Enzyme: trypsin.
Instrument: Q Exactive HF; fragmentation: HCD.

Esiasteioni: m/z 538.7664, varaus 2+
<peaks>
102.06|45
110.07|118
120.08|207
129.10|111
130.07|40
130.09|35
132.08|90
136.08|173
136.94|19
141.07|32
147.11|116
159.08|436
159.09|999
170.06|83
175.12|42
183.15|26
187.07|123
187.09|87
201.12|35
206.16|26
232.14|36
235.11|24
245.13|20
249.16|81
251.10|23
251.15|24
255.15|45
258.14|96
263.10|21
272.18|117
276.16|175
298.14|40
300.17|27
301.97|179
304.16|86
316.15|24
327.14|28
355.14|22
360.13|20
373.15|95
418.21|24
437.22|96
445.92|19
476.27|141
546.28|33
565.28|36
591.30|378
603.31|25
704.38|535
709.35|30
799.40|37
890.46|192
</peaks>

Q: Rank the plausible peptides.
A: DAWLDSIEK (high, 99%)

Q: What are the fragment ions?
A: 102.06: E immonium | 129.10: y1-H2O+ | 130.09: y1-NH3+ | 147.11: y1+ | 159.08: a2+ | 159.09: W immonium | 187.07: b2+ | 201.12: internal SI | 258.14: y2-H2O+ | 272.18: internal WL-CO | 276.16: y2+ | 298.14: internal LDS-H2O | 300.17: internal WL | 316.15: internal LDS | 355.14: b3-H2O+ | 373.15: b3+ | 437.22: y7-NH3++ | 476.27: y4+ | 591.30: y5+ | 704.38: y6+ | 890.46: y7+

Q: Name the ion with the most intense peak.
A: The peak at m/z 159.09 comes from W immonium, that is, the immonium ion of tryptophan.

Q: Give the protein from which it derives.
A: Uncharacterized protein T5E8_190 (T5E8_190, Q9FY76), residues 136 to 144; the same sequence is also encoded elsewhere (other genes: 2).

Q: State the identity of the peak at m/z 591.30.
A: The ion at m/z 591.30 is y5+, corresponding to the last 5 residues (DSIEK), charge 1+.